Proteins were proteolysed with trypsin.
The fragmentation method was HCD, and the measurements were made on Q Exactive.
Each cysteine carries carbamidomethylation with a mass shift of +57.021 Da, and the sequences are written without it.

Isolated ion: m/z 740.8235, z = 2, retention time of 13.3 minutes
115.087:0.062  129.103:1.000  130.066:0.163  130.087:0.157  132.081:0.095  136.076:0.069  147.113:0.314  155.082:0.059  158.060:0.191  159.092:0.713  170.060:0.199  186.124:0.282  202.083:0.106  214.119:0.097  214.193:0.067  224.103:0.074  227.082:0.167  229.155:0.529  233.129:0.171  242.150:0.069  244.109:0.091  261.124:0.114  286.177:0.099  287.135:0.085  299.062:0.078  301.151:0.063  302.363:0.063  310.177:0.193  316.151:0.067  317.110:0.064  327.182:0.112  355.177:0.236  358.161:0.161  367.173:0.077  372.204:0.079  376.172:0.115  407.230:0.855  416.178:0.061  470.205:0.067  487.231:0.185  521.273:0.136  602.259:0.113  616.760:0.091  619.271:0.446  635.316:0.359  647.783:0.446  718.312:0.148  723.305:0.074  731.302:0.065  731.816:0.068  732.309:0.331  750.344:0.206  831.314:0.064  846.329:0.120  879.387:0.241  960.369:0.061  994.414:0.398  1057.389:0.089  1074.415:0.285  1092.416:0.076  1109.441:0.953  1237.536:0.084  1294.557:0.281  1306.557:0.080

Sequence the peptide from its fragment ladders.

Precursor: m/z 740.8235; charge: 2+; neutral mass: 1479.632 Da.

y ladder, read from the C-terminal end, beginning with water plus a proton (19.018):
y1 147.113: +128.095 = K
y2 310.177: +163.064 = Y
y3 407.230: +97.053 = P
y4 521.273: +114.043 = N
y5 635.316: +114.043 = N
y6 750.344: +115.028 = D
y7 879.387: +129.043 = E
y8 994.414: +115.027 = D
y9 1109.441: +115.027 = D
y10 1237.536: +128.095 = K
y11 1294.557: +57.021 = G
MH+ minus the last y ion: 186.08 = W

In the b series, reading runs from the N-terminus and begins at a proton (1.007):
b2 244.109: +243.102 = possibly D + Q, or E + N, or G + W (order not shown)
b3 372.204: +128.095 = K
b4 487.231: +115.027 = D
b5 602.259: +115.028 = D
b6 731.302: +129.043 = E
b7 846.329: +115.027 = D
b8 960.369: +114.040 = N
b9 1074.415: +114.046 = N
Last b ion to MH+ minus water: 388.21 = a stretch that the mass alone does not identify

Spectrum assigned to WGKDDEDNNPYK (calc. 1479.627 Da).

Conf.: secure, 99%
Assignments:
y1-18	129.103
y1-17	130.087
Y immonium	136.076
y1	147.113
W immonium	159.092
int. GK	186.124
int. PY-28	233.129
b2	244.109
int. PY	261.124
int. GKD	301.151
y2	310.177
b3-17	355.177
b3	372.204
y3	407.230
int. GKDD	416.178
b4-17	470.205
b4	487.231
y4	521.273
b5	602.259
y10(2+)	619.271
y5	635.316
y11(2+)	647.783
b6	731.302
p-18(2+)	731.816
p-17(2+)	732.309
y6	750.344
b7	846.329
y7	879.387
b8	960.369
y8	994.414
b9-17	1057.389
b9	1074.415
y9-17	1092.416
y9	1109.441
y10	1237.536
y11	1294.557